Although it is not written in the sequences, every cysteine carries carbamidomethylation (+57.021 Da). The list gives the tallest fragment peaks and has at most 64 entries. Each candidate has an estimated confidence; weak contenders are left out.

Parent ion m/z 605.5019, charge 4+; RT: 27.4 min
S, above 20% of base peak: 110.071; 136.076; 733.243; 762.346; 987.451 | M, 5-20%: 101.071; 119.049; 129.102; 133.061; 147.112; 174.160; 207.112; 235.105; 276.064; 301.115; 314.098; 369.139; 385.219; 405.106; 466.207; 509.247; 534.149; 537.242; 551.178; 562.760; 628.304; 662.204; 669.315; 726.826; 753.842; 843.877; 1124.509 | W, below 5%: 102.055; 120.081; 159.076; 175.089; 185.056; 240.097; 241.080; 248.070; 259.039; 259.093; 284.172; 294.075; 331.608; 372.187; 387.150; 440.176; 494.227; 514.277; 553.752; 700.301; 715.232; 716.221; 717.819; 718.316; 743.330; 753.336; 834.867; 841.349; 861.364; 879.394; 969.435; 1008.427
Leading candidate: DCEEQAYADNVHPFDQDTHK
Certainty: near certain
PTMs: only the fixed ones
Mass error: -1.4 ppm
Intensity explained: 82%
Cleavages seen: 15 of 19
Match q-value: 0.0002
From protein: Cathepsin B (BN1205_002170, B6KHH7)
Protein positions: 416-435
Organism: Toxoplasma gondii
Order not fixed by the main ion series: D1-C2, N10-V11, P13-F14, Q16-D17
Identified fragments:
101.071	immonium Q
102.055	immonium E
110.071	immonium H
120.081	immonium F
129.102	y1-H2O
136.076	immonium Y
147.112	y1
207.112	internal AY-CO
235.105	internal AY
241.080	internal EE-H2O
248.070	a2
259.093	internal EE
276.064	b2
284.172	y2
301.115	internal ADN
369.139	internal EEQ-H2O
385.219	y3
387.150	internal EEQ
405.106	b3
466.207	internal DNVH
494.227	y8++
534.149	b4
553.752	y9-H2O++
562.760	y9++
628.304	y5
662.204	b5
669.315	y11++
715.232	b6-H2O
716.221	b6-NH3
717.819	y12-H2O++
718.316	y12-NH3++
726.826	y12++
733.243	b6
743.330	y6
753.336	y13-H2O++
753.842	y13-H2O++ iso1
762.346	y13++
834.867	y14-H2O++
843.877	y14++
879.394	y15++
969.435	y8-H2O
987.451	y8
1124.509	y9

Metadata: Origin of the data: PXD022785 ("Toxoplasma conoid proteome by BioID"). Sample source (organism): Toxoplasma gondii RH. The study sought to identify conoid-associated proteins in Toxoplasma gondii tachyzoites by proximity biotinylation (BioID). Three apical bait proteins (SAS6L, RNG2, MORN3) were fused to the biotin ligase BirA*, and streptavidin-enriched proteins were compared with those from the untagged parental line by label-free spectral counting. Sample details: strain: RH Δku80 TATi; material: tachyzoites; treatment: biotin; dose: 150 µM; time: 24 h; medium: ED1 medium in human foreskin fibroblasts; extract: streptavidin pulldown. The peptides come from proteins digested with trypsin. The peptides were measured on Q Exactive.